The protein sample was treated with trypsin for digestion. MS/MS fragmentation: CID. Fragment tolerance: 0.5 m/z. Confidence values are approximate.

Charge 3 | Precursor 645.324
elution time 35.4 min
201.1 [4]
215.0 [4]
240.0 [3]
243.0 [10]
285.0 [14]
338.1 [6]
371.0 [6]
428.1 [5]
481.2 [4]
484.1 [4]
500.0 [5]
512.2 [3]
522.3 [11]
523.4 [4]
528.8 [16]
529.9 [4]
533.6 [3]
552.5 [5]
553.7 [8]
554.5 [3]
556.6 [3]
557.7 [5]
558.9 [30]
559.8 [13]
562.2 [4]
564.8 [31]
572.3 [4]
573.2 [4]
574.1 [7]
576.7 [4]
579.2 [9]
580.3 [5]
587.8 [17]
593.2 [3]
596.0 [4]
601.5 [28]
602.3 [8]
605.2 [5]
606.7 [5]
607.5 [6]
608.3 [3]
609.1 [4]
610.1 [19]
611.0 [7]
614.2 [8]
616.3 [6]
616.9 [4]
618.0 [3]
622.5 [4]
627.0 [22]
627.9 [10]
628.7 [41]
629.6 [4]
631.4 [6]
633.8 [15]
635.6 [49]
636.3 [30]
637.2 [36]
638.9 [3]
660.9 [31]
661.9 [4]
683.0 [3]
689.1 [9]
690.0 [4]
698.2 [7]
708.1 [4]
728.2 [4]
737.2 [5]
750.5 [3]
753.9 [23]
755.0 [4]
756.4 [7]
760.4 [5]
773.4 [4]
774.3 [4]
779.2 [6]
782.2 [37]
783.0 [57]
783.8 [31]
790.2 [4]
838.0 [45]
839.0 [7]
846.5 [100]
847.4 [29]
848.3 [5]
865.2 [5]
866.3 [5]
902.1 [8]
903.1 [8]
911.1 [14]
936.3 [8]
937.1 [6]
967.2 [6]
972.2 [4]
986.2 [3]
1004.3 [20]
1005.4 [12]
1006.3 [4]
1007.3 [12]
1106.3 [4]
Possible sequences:
* IEQGWTYGPVRDDNKR [99%]
Bond coverage: 7 of 15
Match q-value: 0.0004
Order not shown by the fragments: G8-R16
Labelled peaks: y9²⁺ (528.8), y10²⁺ (610.1), y11²⁺ (660.9), y12²⁺ (753.9), y13²⁺ (782.2), y13³⁺ (522.3), y14²⁺ (846.5), y14³⁺ (564.8), y15²⁺ (911.1), b2 (243.0), b4 (428.1), b5 (614.2), y10-H2O²⁺ (601.5), y15-H2O²⁺ (902.1)